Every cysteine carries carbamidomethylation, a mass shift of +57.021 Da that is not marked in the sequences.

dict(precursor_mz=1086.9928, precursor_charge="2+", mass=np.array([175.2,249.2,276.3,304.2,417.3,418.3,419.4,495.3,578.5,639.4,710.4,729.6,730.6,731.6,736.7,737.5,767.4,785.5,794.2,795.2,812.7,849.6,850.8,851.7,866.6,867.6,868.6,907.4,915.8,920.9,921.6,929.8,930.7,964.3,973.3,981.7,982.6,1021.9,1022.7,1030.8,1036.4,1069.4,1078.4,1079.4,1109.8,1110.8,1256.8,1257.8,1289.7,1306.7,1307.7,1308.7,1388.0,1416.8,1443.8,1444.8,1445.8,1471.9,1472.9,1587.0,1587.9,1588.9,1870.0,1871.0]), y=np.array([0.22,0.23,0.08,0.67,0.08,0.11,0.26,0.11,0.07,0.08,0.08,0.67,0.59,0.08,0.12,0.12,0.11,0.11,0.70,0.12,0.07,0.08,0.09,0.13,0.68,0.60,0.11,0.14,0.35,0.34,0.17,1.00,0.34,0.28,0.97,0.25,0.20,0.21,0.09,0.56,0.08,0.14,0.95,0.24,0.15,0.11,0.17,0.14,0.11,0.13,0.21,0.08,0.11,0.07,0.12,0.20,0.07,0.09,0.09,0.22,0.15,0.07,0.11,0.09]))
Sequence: INN[Deamidated]EDNSQFKDHPTLN[Deamidated]ER
Estimated confidence: very low, 20%
Close rivals: INN[Deamidated]EDNSQ[Deamidated]FKDHPTLNER, very low, 15%; INN[Deamidated]EDN[Deamidated]SQFKDHPTLNER, very low, 15%; INNEDN[Deamidated]SQFKDHPTLN[Deamidated]ER, very low, 10%; something else, low, 40%
The site of the modification is ambiguous.
Observed mass: 2171.971 Da
Fragment ions for the first candidate: 973.3: y(16)++, 1078.4: parent-H2O++, 794.2: y(13)++, 304.2: y(2), 867.6: y(7), 1030.8: y(17)++, 419.4: y(3), 175.2: y(1), 1587.0: y(13), 982.6: y(8), 1587.9: y(13) M+1, 1257.8: y(10), 851.7: y(14)++, 1306.7: b(11), 1443.8: b(12), 1110.8: y(9), 1870.0: b(16), 1289.7: b(11)-NH3, 868.6: y(7) M+1, 1472.9: y(12), 1871.0: b(16) M+1, 849.6: y(7)-H2O, 812.7: b(14)-H2O++

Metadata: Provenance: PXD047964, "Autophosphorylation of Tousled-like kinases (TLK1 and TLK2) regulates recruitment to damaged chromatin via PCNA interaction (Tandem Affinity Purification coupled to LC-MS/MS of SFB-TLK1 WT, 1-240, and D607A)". The sample under study is from Homo sapiens. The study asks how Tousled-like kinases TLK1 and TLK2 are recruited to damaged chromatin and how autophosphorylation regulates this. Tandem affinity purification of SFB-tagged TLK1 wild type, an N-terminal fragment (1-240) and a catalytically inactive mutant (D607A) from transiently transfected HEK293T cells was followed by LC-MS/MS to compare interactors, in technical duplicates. Conditions of this sample: strain: HEK293T; material: cells; treatment: tandem affinity purification with SFB-TLK1 bait; extract: streptavidin and S-protein affinity purified complexes. Digestion enzyme: trypsin. Spectra were acquired on Orbitrap Fusion Lumos. Low-resolution MS/MS; allow 0.5 m/z on fragment masses.